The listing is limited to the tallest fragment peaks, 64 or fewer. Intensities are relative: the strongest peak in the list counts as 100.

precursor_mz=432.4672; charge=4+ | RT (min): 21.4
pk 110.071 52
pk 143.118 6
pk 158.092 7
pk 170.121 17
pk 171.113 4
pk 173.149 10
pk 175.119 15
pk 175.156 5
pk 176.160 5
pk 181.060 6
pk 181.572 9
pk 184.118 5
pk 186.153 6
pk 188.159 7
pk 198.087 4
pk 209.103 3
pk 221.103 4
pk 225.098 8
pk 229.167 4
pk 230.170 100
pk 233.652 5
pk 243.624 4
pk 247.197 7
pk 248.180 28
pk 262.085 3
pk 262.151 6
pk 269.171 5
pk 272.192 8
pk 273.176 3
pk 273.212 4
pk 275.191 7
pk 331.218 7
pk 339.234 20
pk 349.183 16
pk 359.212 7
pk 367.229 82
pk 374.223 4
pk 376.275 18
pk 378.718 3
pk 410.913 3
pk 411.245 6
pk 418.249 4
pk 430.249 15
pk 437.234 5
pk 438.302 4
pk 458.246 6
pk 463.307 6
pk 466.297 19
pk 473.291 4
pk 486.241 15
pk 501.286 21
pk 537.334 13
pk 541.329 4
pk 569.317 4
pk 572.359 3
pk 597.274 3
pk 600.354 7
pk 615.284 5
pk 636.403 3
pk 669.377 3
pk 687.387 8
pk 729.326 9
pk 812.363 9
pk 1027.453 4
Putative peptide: [TMT6plex]-HVAVTNM[Oxidation]NEHSSR (prob. 0.99)
Mods: a TMT 6/10/11-plex tag on the N-terminus and oxidation on M7
Bond coverage: 10 of 12
Annotation:
pk 110.071 52 <imm H>
pk 143.118 6 <internal VA-CO>
pk 158.092 7 <y1-NH3>
pk 170.121 17 <?>
pk 171.113 4 <internal VA>
pk 173.149 10 <?>
pk 175.119 15 <y1>
pk 175.156 5 <?>
pk 176.160 5 <?>
pk 181.060 6 <?>
pk 181.572 9 <?>
pk 184.118 5 <b1^2+>
pk 186.153 6 <?>
pk 188.159 7 <?>
pk 198.087 4 <?>
pk 209.103 3 <?>
pk 221.103 4 <?>
pk 225.098 8 <internal HS>
pk 229.167 4 <?>
pk 230.170 100 <cleaved tag>
pk 233.652 5 <b2^2+>
pk 243.624 4 <y4^2+>
pk 247.197 7 <?>
pk 248.180 28 <?>
pk 262.085 3 <internal NM[Oxidation]>
pk 262.151 6 <y2>
pk 269.171 5 <b3^2+>
pk 272.192 8 <?>
pk 273.176 3 <?>
pk 273.212 4 <?>
pk 275.191 7 <?>
pk 331.218 7 <?>
pk 339.234 20 <a1>
pk 349.183 16 <y3>
pk 359.212 7 <?>
pk 367.229 82 <b1>
pk 374.223 4 <?>
pk 376.275 18 <?>
pk 378.718 3 <?>
pk 410.913 3 <?>
pk 411.245 6 <?>
pk 418.249 4 <?>
pk 430.249 15 <?>
pk 437.234 5 <?>
pk 438.302 4 <a2>
pk 458.246 6 <?>
pk 463.307 6 <?>
pk 466.297 19 <b2>
pk 473.291 4 <?>
pk 486.241 15 <y4>
pk 501.286 21 <?>
pk 537.334 13 <b3>
pk 541.329 4 <?>
pk 569.317 4 <?>
pk 572.359 3 <?>
pk 597.274 3 <y5-H2O>
pk 600.354 7 <?>
pk 615.284 5 <y5>
pk 636.403 3 <b4>
pk 669.377 3 <?>
pk 687.387 8 <?>
pk 729.326 9 <y6>
pk 812.363 9 <y7-CH4SO>
pk 1027.453 4 <y9-CH4SO>

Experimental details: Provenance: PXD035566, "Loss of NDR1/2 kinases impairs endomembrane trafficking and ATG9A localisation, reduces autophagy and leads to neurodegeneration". Sample origin: Mus musculus. Recorded for this sample: strain: C57BL/6J background; material: hippocampus; time: postnatal day 20; extract: total proteome (phospho-enrichment flow-through), high-pH reversed-phase fraction; tmt mix: 5 control and 5 Ndr1/2 double knockout hippocampi; fraction: high-pH fraction 4. Proteins were proteolysed with trypsin. Fragmentation by HCD; spectra measured on Orbitrap Eclipse.